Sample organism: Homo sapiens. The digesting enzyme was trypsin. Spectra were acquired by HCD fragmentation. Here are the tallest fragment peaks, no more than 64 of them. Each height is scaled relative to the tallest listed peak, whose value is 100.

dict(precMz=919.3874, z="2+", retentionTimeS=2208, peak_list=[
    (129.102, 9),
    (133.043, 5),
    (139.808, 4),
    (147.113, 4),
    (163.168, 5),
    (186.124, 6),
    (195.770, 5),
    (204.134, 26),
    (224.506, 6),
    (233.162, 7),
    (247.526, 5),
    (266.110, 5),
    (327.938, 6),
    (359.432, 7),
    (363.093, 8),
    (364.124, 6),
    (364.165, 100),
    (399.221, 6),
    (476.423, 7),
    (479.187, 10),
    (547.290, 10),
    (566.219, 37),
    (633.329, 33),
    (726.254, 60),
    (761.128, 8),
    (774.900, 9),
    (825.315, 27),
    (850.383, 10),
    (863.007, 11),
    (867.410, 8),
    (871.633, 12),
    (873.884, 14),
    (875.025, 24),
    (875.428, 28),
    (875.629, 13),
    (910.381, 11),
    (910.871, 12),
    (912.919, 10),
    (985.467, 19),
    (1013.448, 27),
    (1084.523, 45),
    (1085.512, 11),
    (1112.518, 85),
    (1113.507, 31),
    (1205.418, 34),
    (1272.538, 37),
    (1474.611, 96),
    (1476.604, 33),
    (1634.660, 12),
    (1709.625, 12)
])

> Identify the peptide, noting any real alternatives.
LFTRDGC(cam)YVC(cam)SDC(cam)GK (0.99)

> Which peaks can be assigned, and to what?
m/z 147.113: y1
m/z 204.134: y2
m/z 364.165: y3
m/z 479.187: y4
m/z 566.219: y5
m/z 726.254: y6
m/z 825.315: y7
m/z 1205.418: y10
m/z 633.329: b5
m/z 850.383: b7
m/z 1013.448: b8
m/z 1112.518: b9
m/z 1272.538: b10
m/z 1474.611: b12
m/z 1634.660: b13
m/z 129.102: y1-H2O
m/z 186.124: y2-H2O
m/z 233.162: a2
m/z 1084.523: a9
m/z 910.381: precursor-H2O 2+
m/z 910.871: precursor-NH3 2+
m/z 363.093: internal-C(cam)SD
m/z 133.043: immonium C(cam)

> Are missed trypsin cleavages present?
After R4; 1 in total.